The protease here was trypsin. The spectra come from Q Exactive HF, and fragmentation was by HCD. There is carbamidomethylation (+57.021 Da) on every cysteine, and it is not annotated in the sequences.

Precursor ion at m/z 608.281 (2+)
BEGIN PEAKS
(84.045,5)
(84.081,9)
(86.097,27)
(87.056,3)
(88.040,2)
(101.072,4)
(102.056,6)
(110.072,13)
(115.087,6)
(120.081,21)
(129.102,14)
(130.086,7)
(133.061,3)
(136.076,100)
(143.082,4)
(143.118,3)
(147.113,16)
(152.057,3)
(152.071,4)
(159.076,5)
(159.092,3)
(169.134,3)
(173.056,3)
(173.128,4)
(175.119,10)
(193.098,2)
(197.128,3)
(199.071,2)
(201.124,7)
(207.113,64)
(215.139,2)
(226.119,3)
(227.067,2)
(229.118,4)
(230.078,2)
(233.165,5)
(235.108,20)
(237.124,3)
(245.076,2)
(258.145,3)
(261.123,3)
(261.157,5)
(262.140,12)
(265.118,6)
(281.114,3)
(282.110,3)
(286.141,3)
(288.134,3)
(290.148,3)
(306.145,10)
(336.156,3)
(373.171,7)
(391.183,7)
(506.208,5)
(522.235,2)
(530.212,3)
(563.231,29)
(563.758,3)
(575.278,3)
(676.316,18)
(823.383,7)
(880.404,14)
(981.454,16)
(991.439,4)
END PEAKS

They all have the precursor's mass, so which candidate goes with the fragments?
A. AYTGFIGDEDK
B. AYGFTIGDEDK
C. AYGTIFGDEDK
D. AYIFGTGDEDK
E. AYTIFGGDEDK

The answer is A, AYTGFIGDEDK. The number of matched b and y ions is 11 for A, 8 for B, 8 for C, 7 for D and 9 for E.

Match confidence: 99%
Marked peaks:
147.11 y(1)
262.14 y(2)
391.18 y(3)
506.21 y(4)
563.23 y(5)
676.32 y(6)
823.38 y(7)
880.40 y(8)
981.45 y(9)
235.11 b(2)
336.16 b(3)
129.10 y(1)-18
130.09 y(1)-17
373.17 y(3)-18
563.76 y(10)-18(2+)
522.24 b(5)-18
207.11 a(2)
159.08 int TG
173.06 int GD
227.07 int DE-18
237.12 int YT-28
245.08 int DE
265.12 int YT
286.14 int IGD
288.13 int TGF-18
306.15 int TGF
84.05 immonium E-18
84.08 immonium K-17
86.10 immonium L/I
88.04 immonium D
102.06 immonium E
120.08 immonium F
136.08 immonium Y